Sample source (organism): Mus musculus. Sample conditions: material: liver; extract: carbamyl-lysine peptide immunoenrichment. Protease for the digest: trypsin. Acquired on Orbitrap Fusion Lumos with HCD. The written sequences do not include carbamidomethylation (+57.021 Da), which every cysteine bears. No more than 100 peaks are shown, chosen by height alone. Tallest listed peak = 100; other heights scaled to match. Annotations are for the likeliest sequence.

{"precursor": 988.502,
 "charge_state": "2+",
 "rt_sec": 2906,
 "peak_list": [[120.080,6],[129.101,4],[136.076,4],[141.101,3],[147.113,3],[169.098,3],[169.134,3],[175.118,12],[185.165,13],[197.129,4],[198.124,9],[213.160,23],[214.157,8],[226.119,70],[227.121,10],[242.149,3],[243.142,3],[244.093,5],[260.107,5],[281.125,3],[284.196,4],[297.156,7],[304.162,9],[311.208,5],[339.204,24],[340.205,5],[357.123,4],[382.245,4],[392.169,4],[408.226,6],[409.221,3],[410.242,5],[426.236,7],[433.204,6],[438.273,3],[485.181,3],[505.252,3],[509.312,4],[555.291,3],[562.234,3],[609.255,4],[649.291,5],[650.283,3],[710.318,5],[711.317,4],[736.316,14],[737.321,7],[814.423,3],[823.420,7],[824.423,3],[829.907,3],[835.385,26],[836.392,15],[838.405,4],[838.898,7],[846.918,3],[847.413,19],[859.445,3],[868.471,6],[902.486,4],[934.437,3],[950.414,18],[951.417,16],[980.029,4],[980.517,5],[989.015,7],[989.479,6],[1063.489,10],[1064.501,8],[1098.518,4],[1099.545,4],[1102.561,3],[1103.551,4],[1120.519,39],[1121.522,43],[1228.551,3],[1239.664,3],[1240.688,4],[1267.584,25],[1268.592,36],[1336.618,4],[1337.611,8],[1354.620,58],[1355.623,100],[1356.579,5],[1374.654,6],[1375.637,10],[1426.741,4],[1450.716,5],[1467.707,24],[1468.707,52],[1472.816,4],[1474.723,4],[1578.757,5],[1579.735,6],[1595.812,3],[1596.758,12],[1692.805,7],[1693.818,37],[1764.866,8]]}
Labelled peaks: 175.118 [y1], 304.162 [y2], 433.204 [y3], 649.291 [y5], 736.316 [y6], 835.385 [y7], 950.414 [y8], 1063.489 [y9], 1120.519 [y10], 1267.584 [y11], 1354.620 [y12], 1467.707 [y13], 1692.805 [y15], 846.918 [y15^2], 213.160 [b2], 284.196 [b3], 509.312 [b5], 1240.688 [b12], 1336.618 [y12-H2O], 1337.611 [y12-NH3], 1578.757 [y14-NH3], 838.405 [y15-NH3^2], 185.165 [a2], 297.156 [int(APQ)], 339.204 [int(PQI)], 410.242 [int(LAPQ)], 426.236 [int(PQIS)], 120.080 [immonium F], 340.205 [int(PQI) iso1], 737.321 [y6 iso1], 836.392 [y7 iso1], 951.417 [y8 iso1], 1064.501 [y9 iso1], 1121.522 [y10 iso1], 1268.592 [y11 iso1]
First choice: VLAPQISFGLDVSSEEER, 99%
Elemental formula: C86H138N22O31 | Calculated mass: 1974.9898 Da | Intensity explained: 48% | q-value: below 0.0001 | Source protein: Ribosyldihydronicotinamide dehydrogenase [quinone] (Nqo2, Q9JI75) | Order taken from the database: V1-L2, P4-Q5, S14-E15